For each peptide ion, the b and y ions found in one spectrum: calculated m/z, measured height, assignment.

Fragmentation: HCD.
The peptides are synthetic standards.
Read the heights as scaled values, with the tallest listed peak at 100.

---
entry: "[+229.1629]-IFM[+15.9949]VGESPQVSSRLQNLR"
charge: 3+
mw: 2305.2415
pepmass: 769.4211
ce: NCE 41
data:
  - [343.254, 100, "b1"]
  - [175.119, 84, "y1"]
  - [490.323, 53, "b2"]
  - [692.886, 36, "y12^2+"]
  - [649.370, 27, "y11^2+"]
  - [643.389, 21, "y5"]
  - [637.358, 18, "b3"]
  - [835.453, 18, "y15^2+"]
  - [288.203, 12, "y2"]
  - [530.305, 11, "y4"]
  - [402.246, 10, "y3"]
  - [785.918, 10, "y14^2+"]
  - [736.427, 7, "b4"]
  - [400.248, 6, "y6^2+"]
  - [443.764, 6, "y7^2+"]
  - [922.491, 6, "b6"]
  - [793.448, 5, "b5"]
  - [536.815, 3, "y9^2+"]
  - [757.408, 3, "y13^2+"]
  - [973.554, 3, "y8"]
  - [487.281, 2, "y8^2+"]

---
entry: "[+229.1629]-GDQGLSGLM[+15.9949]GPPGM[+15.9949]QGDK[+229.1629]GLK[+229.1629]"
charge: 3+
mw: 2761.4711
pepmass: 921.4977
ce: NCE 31
data:
  - [452.323, 100, "y4^2+"]
  - [402.219, 45, "b2"]
  - [376.276, 27, "y1"]
  - [957.520, 27, "b8"]
  - [700.383, 18, "b5"]
  - [787.415, 18, "b6"]
  - [801.458, 18, "y11^2+"]
  - [829.969, 18, "y12^2+"]
  - [844.436, 18, "b7"]
  - [1161.577, 18, "b10"]
  - [530.277, 9, "b3"]
  - [538.347, 9, "y6^2+"]
  - [546.381, 9, "y3"]
  - [587.299, 9, "b4"]
  - [903.639, 9, "y4"]
  - [1075.688, 9, "y6"]
  - [1104.556, 9, "b9"]

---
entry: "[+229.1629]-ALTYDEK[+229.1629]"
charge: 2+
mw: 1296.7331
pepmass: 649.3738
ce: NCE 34
data:
  - [505.318, 100, "y2"]
  - [793.429, 86, "b5"]
  - [301.207, 84, "b1"]
  - [997.540, 81, "y6"]
  - [884.456, 72, "y5"]
  - [376.276, 70, "y1"]
  - [414.291, 60, "b2"]
  - [783.409, 46, "y4"]
  - [922.472, 20, "b6"]
  - [515.339, 19, "b3"]
  - [620.345, 17, "y3"]
  - [678.402, 13, "b4"]

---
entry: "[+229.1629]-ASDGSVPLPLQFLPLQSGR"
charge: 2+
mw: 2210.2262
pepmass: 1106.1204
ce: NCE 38
data:
  - [647.320, 100, "b5"]
  - [503.266, 69, "b3"]
  - [746.388, 65, "b6"]
  - [1465.853, 62, "y13"]
  - [657.368, 45, "y6"]
  - [1255.716, 37, "y11"]
  - [956.525, 30, "b8"]
  - [301.207, 24, "b1"]
  - [560.288, 22, "b4"]
  - [1708.974, 19, "y16"]
  - [917.520, 13, "y8"]
  - [770.452, 12, "y7"]
  - [843.441, 12, "b7"]
  - [388.239, 11, "b2"]
  - [175.119, 10, "y1"]
  - [1045.579, 8, "y9"]
  - [319.172, 7, "y3"]
  - [447.231, 6, "y4"]
  - [1368.800, 6, "y12"]
  - [232.140, 5, "y2"]
  - [1564.921, 5, "y14"]
  - [1158.663, 4, "y10"]
  - [1166.662, 4, "b10"]
  - [1294.720, 3, "b11"]
  - [1911.033, 3, "y18"]
  - [1441.789, 2, "b12"]
  - [1554.873, 2, "b13"]
  - [1651.953, 2, "y15"]
  - [1824.001, 2, "y17"]

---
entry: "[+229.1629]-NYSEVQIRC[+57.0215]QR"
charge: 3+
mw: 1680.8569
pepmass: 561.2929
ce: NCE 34
data:
  - [480.264, 100, "y7^2+"]
  - [723.351, 50, "b4"]
  - [175.119, 21, "y1"]
  - [507.276, 13, "b2"]
  - [594.308, 13, "b3"]
  - [754.380, 13, "b10^2+"]
  - [344.213, 11, "b1"]
  - [463.208, 11, "y3"]
  - [669.833, 10, "y10^2+"]
  - [822.419, 10, "b5"]
  - [610.335, 7, "b8^2+"]
  - [588.301, 6, "y9^2+"]
  - [303.178, 5, "y2"]
  - [950.478, 5, "b6"]
  - [366.700, 4, "y5^2+"]
  - [690.351, 4, "b9^2+"]
  - [310.158, 2, "y4^2+"]
  - [430.730, 2, "y6^2+"]

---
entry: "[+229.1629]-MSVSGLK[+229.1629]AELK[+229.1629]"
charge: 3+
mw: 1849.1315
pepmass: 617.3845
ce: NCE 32
data:
  - [616.875, 100, "b8^2+"]
  - [745.471, 96, "y10^2+"]
  - [681.397, 59, "b9^2+"]
  - [581.357, 53, "b7^2+"]
  - [361.211, 35, "b1"]
  - [689.440, 34, "y4"]
  - [376.276, 33, "y1"]
  - [489.360, 33, "y2"]
  - [652.421, 33, "y8^2+"]
  - [737.939, 27, "b10^2+"]
  - [523.852, 26, "y5^2+"]
  - [701.955, 25, "y9^2+"]
  - [547.311, 24, "b3"]
  - [608.905, 23, "y7^2+"]
  - [448.243, 17, "b2"]
  - [634.343, 11, "b4"]
  - [804.449, 11, "b6"]
  - [691.365, 8, "b5"]
  - [580.394, 6, "y6^2+"]
  - [1046.697, 6, "y5"]
  - [1216.803, 5, "y7"]

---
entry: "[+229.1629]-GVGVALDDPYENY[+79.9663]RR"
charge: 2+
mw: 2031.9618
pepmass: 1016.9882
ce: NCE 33
data:
  - [956.525, 100, "b8"]
  - [1077.451, 65, "y7"]
  - [841.498, 39, "b7"]
  - [175.119, 20, "y1"]
  - [542.350, 17, "b4"]
  - [1192.478, 14, "y8"]
  - [386.260, 12, "b2"]
  - [613.387, 12, "b5"]
  - [443.282, 9, "b3"]
  - [287.192, 7, "b1"]
  - [726.471, 7, "b6"]
  - [688.293, 5, "y4"]
  - [929.932, 5, "b14^2+"]
  - [539.229, 2, "y7^2+"]
  - [596.743, 2, "y8^2+"]
  - [824.362, 2, "y13^2+"]
  - [1345.684, 2, "b11"]
  - [1858.857, 2, "b14"]
  - [331.220, 1, "y2"]
  - [817.335, 1, "y5"]
  - [1307.505, 1, "y9"]